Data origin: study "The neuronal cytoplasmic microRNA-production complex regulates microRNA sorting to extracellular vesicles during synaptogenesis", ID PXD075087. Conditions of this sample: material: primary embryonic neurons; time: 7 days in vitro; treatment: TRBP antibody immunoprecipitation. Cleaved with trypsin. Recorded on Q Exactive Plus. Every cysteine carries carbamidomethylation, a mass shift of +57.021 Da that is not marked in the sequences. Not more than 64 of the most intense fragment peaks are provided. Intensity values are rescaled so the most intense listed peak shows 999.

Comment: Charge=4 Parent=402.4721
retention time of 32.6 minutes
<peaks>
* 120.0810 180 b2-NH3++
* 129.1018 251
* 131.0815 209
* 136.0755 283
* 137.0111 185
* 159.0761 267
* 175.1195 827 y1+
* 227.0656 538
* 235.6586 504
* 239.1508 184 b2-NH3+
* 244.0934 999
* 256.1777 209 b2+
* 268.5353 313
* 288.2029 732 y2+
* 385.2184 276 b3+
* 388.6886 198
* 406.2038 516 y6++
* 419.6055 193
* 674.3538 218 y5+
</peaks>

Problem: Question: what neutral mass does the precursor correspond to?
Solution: Using (m/z − 1.00728) × 4, the mass is 1605.859 Da.

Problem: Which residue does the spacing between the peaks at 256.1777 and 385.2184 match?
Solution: The difference is 129.0407, which corresponds to glutamate (E), residue mass 129.0426.

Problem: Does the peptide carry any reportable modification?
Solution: Modifications to report: none.

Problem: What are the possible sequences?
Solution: VRELQAVHQEELR
How sure: confident
Other candidates: none

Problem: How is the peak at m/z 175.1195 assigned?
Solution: It is y1+ at m/z 175.1195: the last residue (R), charge 1+.